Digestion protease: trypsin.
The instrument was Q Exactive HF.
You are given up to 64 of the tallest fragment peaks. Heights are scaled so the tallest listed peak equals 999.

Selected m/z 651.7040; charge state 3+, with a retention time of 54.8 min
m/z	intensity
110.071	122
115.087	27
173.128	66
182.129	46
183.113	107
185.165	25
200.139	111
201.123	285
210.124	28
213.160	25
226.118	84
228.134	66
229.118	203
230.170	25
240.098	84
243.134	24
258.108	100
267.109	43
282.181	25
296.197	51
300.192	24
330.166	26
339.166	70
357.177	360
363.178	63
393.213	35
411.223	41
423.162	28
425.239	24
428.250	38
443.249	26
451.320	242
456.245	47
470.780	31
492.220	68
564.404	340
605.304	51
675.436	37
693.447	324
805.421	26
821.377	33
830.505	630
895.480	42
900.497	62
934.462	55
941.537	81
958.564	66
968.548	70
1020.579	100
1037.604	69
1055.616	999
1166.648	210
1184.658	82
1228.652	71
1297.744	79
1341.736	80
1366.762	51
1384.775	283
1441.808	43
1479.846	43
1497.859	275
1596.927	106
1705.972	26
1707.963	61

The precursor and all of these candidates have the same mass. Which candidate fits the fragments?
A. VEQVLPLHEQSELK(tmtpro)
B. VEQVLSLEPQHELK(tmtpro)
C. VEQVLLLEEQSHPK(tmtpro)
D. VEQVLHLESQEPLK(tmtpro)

(B)
Ion matches (b and y): 9 for A, 14 for B, 7 for C and 8 for D.

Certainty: 0.99
What each peak is:
y1: 451.320
y2: 564.404
y3: 693.447
y4: 830.505
y5: 958.564
y6: 1055.616
y7: 1184.658
y8: 1297.744
y9: 1384.775
y10: 1497.859
y11: 1596.927
b2: 229.118
b3: 357.177
b4: 456.245
y3-H2O: 675.436
y5-NH3: 941.537
y5-H2O++: 470.780
y6-H2O: 1037.604
y7-H2O: 1166.648
y9-H2O: 1366.762
y10-H2O: 1479.846
y12-NH3: 1707.963
b3-H2O: 339.166
a2: 201.123
a4: 428.250
int(VL-CO): 185.165
int(QV-CO): 200.139
int(VL): 213.160
int(PQ): 226.118
int(QV): 228.134
int(EQ-H2O): 240.098
int(LE): 243.134
int(EQ): 258.108
int(HE): 267.109
int(VLS-H2O): 282.181
int(VLS): 300.192
int(SLE): 330.166
int(PQH): 363.178
int(LSLE): 443.249
int(EPQH): 492.220
int(PQHEL): 605.304
H immonium: 110.071